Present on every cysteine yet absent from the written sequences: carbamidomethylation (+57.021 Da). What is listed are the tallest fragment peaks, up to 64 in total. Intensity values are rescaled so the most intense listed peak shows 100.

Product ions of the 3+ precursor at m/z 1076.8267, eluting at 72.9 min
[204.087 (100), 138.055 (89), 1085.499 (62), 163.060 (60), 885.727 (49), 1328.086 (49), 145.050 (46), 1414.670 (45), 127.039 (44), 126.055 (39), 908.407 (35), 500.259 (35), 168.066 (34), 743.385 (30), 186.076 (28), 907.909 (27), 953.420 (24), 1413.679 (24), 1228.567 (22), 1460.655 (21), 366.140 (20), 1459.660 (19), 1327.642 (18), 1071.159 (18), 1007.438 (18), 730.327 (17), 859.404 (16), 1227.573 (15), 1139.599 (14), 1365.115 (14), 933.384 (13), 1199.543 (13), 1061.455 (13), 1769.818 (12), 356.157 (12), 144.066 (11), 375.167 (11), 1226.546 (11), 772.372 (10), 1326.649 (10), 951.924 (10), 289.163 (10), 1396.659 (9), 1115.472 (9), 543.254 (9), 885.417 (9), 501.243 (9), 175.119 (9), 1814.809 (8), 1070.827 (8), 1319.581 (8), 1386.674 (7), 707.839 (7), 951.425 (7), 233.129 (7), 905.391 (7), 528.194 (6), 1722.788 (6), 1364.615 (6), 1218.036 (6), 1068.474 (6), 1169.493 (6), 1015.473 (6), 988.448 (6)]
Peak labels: 1085.499: y10, 1414.670: b13, 908.407: y18(2+) 13C, 500.259: y4, 743.385: b6, 907.909: y18(2+), 1228.567: b11, 1460.655: y13 13C, 1459.660: y13, 1327.642: b12, 1071.159: precursor-NH3(3+), 730.327: y13(2+), 859.404: y8, 1365.115: b27(2+), 1199.543: y11, 1769.818: b18, 356.157: int PGGGS, 375.167: int PYN, 772.372: y7, 951.924: y19(2+) 13C, 289.163: y2, 1396.659: b13-H2O, 543.254: y10(2+), 885.417: b18(2+), 175.119: y1, 1814.809: y18, 1070.827: precursor-H2O(3+), 1386.674: a13, 707.839: b13(2+), 951.425: y19(2+), 1068.474: y10-NH3, 1015.473: b20(2+), 988.448: y9
Proposed peptide: RPPYTQPGSQ[+0.9840]DVSPGGGSPYNPESGSQPNNR [80%]
Precursor neutral mass: 3227.458 Da

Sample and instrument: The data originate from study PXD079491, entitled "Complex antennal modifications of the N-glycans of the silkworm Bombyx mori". The sample analysed here came from Bombyx mori. Experimental condition: extract: HILIC glycopeptide enrichment, trypsin in-solution digest. Enzyme: trypsin. Precursors were fragmented using HCD; instrument: Q Exactive HF.